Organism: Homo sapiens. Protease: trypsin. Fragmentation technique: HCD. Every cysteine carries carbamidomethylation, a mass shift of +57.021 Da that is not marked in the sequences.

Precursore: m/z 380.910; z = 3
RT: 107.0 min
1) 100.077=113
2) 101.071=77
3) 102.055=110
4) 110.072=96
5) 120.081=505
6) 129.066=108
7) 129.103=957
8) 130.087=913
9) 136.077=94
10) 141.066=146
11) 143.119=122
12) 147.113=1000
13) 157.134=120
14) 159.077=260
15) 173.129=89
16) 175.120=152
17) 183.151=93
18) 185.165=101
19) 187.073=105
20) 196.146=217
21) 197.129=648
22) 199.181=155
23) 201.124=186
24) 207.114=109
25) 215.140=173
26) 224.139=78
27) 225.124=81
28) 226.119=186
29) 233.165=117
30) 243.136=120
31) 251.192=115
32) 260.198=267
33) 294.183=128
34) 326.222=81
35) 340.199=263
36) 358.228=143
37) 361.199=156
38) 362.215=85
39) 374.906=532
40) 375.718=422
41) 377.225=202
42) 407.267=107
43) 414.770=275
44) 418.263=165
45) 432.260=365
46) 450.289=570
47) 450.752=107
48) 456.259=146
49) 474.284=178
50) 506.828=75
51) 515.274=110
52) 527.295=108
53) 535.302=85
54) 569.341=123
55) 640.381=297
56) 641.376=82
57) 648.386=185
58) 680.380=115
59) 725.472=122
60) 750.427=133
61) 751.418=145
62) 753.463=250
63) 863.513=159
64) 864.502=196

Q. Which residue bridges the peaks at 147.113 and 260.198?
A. Gap of 113.085 observed, consistent with residue mass 113.084 for leucine or isoleucine (L/I).

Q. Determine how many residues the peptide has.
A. The peptide has 10 residues.

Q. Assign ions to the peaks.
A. y1 +K = 147.113, y2 +L = 260.198, y6²⁺ = 358.228, y7²⁺ +L = 414.770, y8²⁺ +A = 450.289, y9²⁺ +L = 506.828, y1-H2O = 129.103, y1-NH3 = 130.087, b2-H2O = 224.139, b2-NH3 = 225.124, b6-NH3 = 680.380, b6-H2O²⁺ = 340.199, b7-H2O = 750.427, b7-NH3 = 751.418, b7-H2O²⁺ = 375.718, b8-H2O = 863.513, b8-NH3 = 864.502, b8-H2O²⁺ = 432.260, a1 = 101.071, prec-H2O³⁺ = 374.906, int. DA-CO = 159.077, int. DA = 187.073, int. ALRD = 456.259

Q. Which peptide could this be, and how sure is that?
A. QLALRDALLK, probability 99%

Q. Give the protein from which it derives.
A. Protein SDA1 homolog (SDAD1, Q9NVU7), residues 672 to 681.

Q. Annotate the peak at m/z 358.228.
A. What appears at m/z 358.228 is y6²⁺, namely the last 6 residues (RDALLK), charge 2+.

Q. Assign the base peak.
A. The signal at m/z 147.113 is annotated y1: the last residue (K), charge 1+.